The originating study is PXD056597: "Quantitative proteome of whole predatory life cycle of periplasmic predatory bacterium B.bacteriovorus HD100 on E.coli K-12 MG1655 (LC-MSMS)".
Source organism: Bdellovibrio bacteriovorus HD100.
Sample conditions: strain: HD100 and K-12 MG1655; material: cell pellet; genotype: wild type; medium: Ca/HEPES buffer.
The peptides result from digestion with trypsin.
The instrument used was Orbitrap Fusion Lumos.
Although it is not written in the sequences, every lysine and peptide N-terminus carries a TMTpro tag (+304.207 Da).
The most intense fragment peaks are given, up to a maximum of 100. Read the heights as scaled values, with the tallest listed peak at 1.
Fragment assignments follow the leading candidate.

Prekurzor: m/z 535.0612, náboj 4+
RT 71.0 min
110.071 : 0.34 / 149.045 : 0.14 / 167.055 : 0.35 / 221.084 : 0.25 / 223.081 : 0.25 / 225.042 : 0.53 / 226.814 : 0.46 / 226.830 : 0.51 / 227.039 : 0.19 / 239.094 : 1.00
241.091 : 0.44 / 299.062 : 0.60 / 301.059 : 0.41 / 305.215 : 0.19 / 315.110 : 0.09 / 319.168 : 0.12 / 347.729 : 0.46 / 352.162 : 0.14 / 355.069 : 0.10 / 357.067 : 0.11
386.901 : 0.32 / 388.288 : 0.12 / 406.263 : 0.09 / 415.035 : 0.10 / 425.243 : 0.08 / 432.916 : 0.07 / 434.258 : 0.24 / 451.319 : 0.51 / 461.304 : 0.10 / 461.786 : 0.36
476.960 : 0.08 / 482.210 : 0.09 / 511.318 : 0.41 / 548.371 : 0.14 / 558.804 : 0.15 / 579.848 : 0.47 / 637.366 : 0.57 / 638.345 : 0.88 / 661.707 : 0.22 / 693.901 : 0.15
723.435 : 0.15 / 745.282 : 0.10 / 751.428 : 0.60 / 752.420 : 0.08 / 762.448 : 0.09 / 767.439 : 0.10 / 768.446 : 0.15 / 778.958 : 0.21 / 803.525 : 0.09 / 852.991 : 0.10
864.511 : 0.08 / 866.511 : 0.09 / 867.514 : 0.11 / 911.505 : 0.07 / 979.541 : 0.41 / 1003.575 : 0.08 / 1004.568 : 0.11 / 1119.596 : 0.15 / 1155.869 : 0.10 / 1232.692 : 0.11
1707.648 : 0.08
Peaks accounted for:
| m/z | ion |
|---|---|
| 451.32 | y1 +K |
| 347.73 | y3(2+) +SR |
| 461.79 | y5(2+) +VE |
| 511.32 | y6(2+) +V |
| 579.85 | y7(2+) +H |
| 386.90 | y7(3+) |
| 637.37 | y8(2+) +D |
| 425.24 | y8(3+) |
| 693.90 | y9(2+) +L |
| 778.96 | y11(2+) +GL |
| 434.26 | b1 +E |
| 638.35 | b3 +FG |
| 751.43 | b4 +L |
| 864.51 | b5 +L |
| 979.54 | b6 +D |
| 558.80 | b7(2+) +H |
| 406.26 | a1 |
| 723.44 | a4 |
| 352.16 | DHV internal |
| 110.07 | immonium H |
| 305.22 | tag ion |
Assignment: EFGLLDHVVESRK
P(correct): 50%
Other candidates: EFGLIDHVVESRK (prob. 50%)
The I/L forms fit the peaks equally well.
Observed mass: 2136.216 Da